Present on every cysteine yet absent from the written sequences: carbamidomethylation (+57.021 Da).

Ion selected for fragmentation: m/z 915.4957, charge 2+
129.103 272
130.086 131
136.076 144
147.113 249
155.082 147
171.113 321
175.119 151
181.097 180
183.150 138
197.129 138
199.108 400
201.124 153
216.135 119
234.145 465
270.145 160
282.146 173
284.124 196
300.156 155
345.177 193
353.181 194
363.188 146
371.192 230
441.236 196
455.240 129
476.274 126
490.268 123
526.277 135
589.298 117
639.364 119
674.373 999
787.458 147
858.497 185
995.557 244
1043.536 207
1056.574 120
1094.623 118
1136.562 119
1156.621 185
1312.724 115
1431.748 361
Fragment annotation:
  147.113 y1 +K
  234.145 y2 +S
  363.188 y3 +E
  476.274 y4 +L
  674.373 y6 +PT
  787.458 y7 +I
  858.497 y8 +A
  995.557 y9 +H
  1094.623 y10 +V
  1312.724 y12 +AF
  199.108 b2 +TP
  300.156 b3 +T
  371.192 b4 +A
  589.298 b6 +FA
  1043.536 b10
  1156.621 b11 +I
  129.103 y1-H2O
  130.086 y1-NH3
  216.135 y2-H2O
  345.177 y3-H2O
  181.097 b2-H2O
  282.146 b3-H2O
  353.181 b4-H2O
  171.113 a2
  270.145 int PTA
  441.236 int PTLE
  455.240 int AFVH
Ranked matches: {"TPTAFAFVHAIPTLESK": "99%"}
Modifications: none
Formula: C86H132N20O24
Theoretical neutral mass: 1828.9723 Da
Precursor mass error: +2.5 ppm
Share of listed intensity explained: 75%
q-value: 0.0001
Precursor neutral mass: 1828.977 Da

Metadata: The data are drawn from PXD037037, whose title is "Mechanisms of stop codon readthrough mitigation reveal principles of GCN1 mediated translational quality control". Species in the dataset: Caenorhabditis elegans and Homo sapiens. Protease used: trypsin. Spectra were recorded on Q Exactive HF using HCD fragmentation.